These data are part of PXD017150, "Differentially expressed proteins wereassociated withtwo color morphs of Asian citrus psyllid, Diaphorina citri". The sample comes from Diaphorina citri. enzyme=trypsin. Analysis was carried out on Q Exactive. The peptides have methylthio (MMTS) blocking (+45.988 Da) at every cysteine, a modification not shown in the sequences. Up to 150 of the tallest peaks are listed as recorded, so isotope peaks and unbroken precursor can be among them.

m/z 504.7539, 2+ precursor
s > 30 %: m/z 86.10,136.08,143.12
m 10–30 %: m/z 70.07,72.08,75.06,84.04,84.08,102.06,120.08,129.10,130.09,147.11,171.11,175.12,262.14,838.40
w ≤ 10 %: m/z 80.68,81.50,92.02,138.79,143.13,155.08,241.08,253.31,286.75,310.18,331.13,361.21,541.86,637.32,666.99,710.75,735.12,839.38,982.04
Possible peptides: {"GISNEFVDK": "99%"}
Mods: none | Monoisotopic mass: 1007.4924 Da | Cleavages seen: 5 of 8 | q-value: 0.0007 | Taxon: Diaphorina citri | Precursor neutral mass: 1007.493 Da | Stretches of unproven order: G1-I2, S3-N4, E5-F6
Assigned peaks: 72.08 -> immonium V, 84.04 -> immonium E-H2O, 84.08 -> immonium K-NH3, 86.10 -> immonium L/I, 102.06 -> immonium E, 120.08 -> immonium F, 129.10 -> y1-H2O, 130.09 -> y1-NH3, 143.12 -> a2, 147.11 -> y1, 171.11 -> b2, 262.14 -> y2, 331.13 -> internal SNE, 361.21 -> y3, 637.32 -> y5, 838.40 -> y7